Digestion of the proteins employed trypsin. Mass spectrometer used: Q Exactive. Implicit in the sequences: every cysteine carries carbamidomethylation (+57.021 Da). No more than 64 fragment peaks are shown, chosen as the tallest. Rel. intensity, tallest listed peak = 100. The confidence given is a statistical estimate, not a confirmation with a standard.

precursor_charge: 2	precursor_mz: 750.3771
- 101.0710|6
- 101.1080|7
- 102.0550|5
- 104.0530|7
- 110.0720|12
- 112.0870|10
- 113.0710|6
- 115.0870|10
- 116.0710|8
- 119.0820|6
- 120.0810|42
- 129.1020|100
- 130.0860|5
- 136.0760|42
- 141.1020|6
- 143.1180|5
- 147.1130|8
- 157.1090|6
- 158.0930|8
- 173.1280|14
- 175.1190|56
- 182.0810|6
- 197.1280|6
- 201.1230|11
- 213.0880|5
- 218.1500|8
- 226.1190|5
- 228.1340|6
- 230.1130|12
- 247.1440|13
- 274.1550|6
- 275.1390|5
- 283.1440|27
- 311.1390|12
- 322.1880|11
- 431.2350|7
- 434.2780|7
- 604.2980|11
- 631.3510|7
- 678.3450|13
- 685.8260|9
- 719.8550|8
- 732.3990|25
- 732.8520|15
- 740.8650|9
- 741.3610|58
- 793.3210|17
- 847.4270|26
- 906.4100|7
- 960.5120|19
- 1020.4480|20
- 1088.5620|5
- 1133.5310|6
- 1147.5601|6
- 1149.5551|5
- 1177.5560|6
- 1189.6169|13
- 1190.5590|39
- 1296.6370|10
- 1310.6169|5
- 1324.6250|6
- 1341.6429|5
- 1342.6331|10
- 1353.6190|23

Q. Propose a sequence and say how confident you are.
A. FYTQLDTSIQQR
Confidence: confident, 99%

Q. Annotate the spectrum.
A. 175.12 -> y1, 431.24 -> y3, 631.35 -> y5, 732.40 -> y6, 847.43 -> y7, 960.51 -> y8, 1088.56 -> y9, 1189.62 -> y10, 311.14 -> b2, 157.11 -> y1-H2O, 158.09 -> y1-NH3, 283.14 -> a2, 101.07 -> Imm-Q, 112.09 -> Imm-R-NH3, 120.08 -> Imm-F, 136.08 -> Imm-Y

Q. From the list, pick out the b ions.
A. b2.

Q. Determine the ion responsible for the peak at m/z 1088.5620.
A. m/z 1088.5620 = y9; the last 9 residues (QLDTSIQQR), charge 1+.

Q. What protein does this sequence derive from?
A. AP complex subunit sigma (NCU09461, Q7SC18), residues 19 to 30.

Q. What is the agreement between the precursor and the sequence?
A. By calculation the m/z is 750.3781, which means an error of -1.3 ppm.